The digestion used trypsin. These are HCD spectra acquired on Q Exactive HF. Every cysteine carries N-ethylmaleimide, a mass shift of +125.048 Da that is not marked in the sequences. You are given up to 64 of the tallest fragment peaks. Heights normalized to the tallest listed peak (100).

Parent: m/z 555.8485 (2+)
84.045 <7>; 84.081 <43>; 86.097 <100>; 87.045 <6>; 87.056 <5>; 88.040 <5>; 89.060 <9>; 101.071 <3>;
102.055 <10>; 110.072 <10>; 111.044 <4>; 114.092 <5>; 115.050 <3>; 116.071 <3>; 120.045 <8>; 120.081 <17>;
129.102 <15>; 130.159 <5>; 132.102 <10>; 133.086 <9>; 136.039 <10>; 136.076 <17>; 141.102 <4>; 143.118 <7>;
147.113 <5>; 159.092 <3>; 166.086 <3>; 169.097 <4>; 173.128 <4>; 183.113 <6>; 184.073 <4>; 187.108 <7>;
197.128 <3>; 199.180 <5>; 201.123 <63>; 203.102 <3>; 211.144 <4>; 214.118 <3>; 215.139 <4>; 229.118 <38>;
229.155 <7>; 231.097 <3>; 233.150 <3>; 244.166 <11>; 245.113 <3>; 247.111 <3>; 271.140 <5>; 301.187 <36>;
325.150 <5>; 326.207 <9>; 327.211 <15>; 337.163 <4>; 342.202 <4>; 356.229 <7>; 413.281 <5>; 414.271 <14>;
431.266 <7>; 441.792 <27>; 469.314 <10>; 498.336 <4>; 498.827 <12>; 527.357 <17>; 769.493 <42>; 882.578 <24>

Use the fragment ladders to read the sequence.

In neutral form, the 2+ precursor at m/z 555.8485 has a mass of 1109.682 Da.

From the C-terminus, the y series, with water plus one proton (19.018) as its origin:
y1 147.113: +128.095 = K
y2 244.166: +97.053 = P
y3 301.187: +57.021 = G
y4 414.271: +113.084 = L/I
y5 527.357: +113.086 = L/I
y? 769.493: +242.136 = a gap, perhaps E + L/I, or K + N
y? 882.578: +113.085 = L/I
Whole peptide (MH+) minus the last y ion: 228.11 = a gap, perhaps D + L/I, or E + V, or M + P

We read the b series from the N-terminus, starting from a proton (1.007):
b2 229.118: +228.111 = a gap, perhaps D + L/I, or E + V, or M + P
b3 342.202: +113.084 = L/I

That gives (228.111 Da)L(242.136 Da)LLGPK; these steps do not settle the rest. I and L are not distinguished.

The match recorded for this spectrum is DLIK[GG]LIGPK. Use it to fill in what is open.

228.111 Da is DL, whose residues add up to 228.111.
242.136 Da is K[GG], whose residues add up to 242.138.
Its calculated mass is 1109.681 Da, and the precursor gives 1109.682.

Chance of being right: 99%
Labelled peaks: 84.081 (imm K-NH3), 86.097 (imm L/I), 88.040 (a1), 129.102 (y1-H2O), 147.113 (y1), 201.123 (a2), 229.118 (b2), 244.166 (y2), 301.187 (y3), 342.202 (b3), 356.229 (internal IK[GG]), 414.271 (y4), 441.792 (y7²⁺), 469.314 (internal LIK[GG]), 498.336 (y8²⁺), 527.357 (y5), 769.493 (y6), 882.578 (y7)